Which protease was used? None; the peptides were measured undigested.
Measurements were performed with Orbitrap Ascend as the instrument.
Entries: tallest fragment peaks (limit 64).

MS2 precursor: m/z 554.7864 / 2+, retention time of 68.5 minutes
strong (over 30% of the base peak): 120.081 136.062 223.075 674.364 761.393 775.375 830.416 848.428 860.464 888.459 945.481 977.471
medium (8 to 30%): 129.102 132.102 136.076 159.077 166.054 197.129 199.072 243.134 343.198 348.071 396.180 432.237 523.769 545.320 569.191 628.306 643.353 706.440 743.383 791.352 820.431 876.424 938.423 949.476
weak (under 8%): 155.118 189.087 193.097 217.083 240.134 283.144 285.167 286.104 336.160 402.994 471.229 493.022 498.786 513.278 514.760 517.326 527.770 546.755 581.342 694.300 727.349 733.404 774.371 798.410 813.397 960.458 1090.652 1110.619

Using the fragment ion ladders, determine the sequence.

The neutral mass is 1107.558 Da for the 2+ precursor at m/z 554.7864.

Here is the b series, read from the N-terminus and starting from a proton (1.007):
b2 285.167: +284.160 = maybe Q + R; order not shown
b3 432.237: +147.070 = F
b4 545.320: +113.083 = L/I
b5 674.364: +129.044 = E
b6 761.393: +87.029 = S
b7 848.428: +87.035 = S
b8 977.471: +129.043 = E
Subtracting water and the last b ion from MH+: 113.08 = L/I

Putting the steps together: [284.160]FLESSEL. This is not a full sequence. L is written for L/I.

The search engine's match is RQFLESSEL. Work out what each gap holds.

284.160 = RQ (calculated 284.160)
Its calculated mass is 1107.556 Da, and the precursor gives 1107.558.

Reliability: 99%
Ion assignments: 120.081 -> immonium F, 132.102 -> y(1), 243.134 -> y(2)-H2O, 285.167 -> b(2), 432.237 -> b(3), 517.326 -> a(4), 545.320 -> b(4), 674.364 -> b(5), 733.404 -> a(6), 743.383 -> b(6)-H2O, 761.393 -> b(6), 820.431 -> a(7), 830.416 -> b(7)-H2O, 848.428 -> b(7), 949.476 -> a(8), 977.471 -> b(8)